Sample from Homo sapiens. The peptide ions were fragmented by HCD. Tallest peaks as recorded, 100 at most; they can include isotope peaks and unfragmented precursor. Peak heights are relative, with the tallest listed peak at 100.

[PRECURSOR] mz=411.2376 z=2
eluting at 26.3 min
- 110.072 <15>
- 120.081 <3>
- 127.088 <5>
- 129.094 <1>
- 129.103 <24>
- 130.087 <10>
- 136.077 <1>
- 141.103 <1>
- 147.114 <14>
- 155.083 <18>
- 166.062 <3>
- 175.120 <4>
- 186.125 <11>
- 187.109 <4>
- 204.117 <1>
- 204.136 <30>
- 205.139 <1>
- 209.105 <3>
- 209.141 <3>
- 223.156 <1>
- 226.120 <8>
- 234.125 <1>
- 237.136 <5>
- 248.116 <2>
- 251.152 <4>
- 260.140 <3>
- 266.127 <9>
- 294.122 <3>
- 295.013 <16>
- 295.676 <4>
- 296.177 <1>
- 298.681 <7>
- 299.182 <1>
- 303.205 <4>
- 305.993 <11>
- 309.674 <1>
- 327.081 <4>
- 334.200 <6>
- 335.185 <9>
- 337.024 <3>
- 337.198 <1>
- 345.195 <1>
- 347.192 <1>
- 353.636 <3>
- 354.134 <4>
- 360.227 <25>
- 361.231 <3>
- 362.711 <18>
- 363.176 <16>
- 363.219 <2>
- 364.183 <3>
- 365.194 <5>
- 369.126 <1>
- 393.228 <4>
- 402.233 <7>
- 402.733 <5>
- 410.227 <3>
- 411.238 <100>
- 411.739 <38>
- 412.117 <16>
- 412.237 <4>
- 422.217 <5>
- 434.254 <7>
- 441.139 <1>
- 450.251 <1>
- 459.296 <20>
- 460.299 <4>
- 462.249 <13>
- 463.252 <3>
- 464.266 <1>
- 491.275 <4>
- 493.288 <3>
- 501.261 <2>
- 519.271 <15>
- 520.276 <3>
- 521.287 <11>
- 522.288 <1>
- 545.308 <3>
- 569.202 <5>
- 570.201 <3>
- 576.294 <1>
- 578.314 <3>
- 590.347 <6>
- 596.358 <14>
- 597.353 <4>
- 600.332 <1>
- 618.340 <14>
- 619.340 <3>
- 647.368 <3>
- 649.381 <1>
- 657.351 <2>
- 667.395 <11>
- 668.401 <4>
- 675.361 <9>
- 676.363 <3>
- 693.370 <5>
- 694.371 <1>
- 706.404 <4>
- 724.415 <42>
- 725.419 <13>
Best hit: PGAHVGVGK - 99%
Chemical formula: C36H60N12O10 | Calculated monoisotopic mass: 820.4555 Da | Error: +6.2 ppm | Explained intensity: 80% | Bonds covered: 8 of 8 | Source protein: Large ribosomal subunit protein bL27m (MRPL27, Q9P0M9) | Organism: Homo sapiens
Peaks accounted for: 110.072 [immonium H], 127.088 [a2], 129.103 [y1-H2O], 130.087 [y1-NH3], 147.114 [y1], 155.083 [b2], 186.125 [y2-H2O], 187.109 [y2-NH3], 204.136 [y2], 205.139 [y2 isotope], 209.105 [internal AH], 209.141 [internal HV-CO], 226.120 [b3], 237.136 [internal HV], 260.140 [b6^2], 266.127 [internal GAH], 298.681 [y6^2], 299.182 [y6^2 isotope], 303.205 [y3], 309.674 [b7^2], 334.200 [y7^2], 335.185 [a4], 360.227 [y4], 361.231 [y4 isotope], 362.711 [y8^2], 363.176 [b4], 364.183 [b4 isotope], 365.194 [internal GAHV], 393.228 [internal HVGV], 402.233 [precursor-H2O^2], 402.733 [precursor-H2O^2 isotope], 411.238 [precursor^2], 411.739 [precursor^2 isotope], 412.237 [precursor^2 2nd isotope], 434.254 [a5], 459.296 [y5], 460.299 [y5 isotope], 462.249 [b5], 463.252 [b5 isotope], 491.275 [a6], 501.261 [b6-H2O], 519.271 [b6], 520.276 [b6 isotope], 590.347 [a7], 596.358 [y6], 600.332 [b7-H2O], 618.340 [b7], 619.340 [b7 isotope], 647.368 [a8], 657.351 [b8-H2O], 667.395 [y7], 668.401 [y7 isotope], 675.361 [b8], 676.363 [b8 isotope], 724.415 [y8], 725.419 [y8 isotope]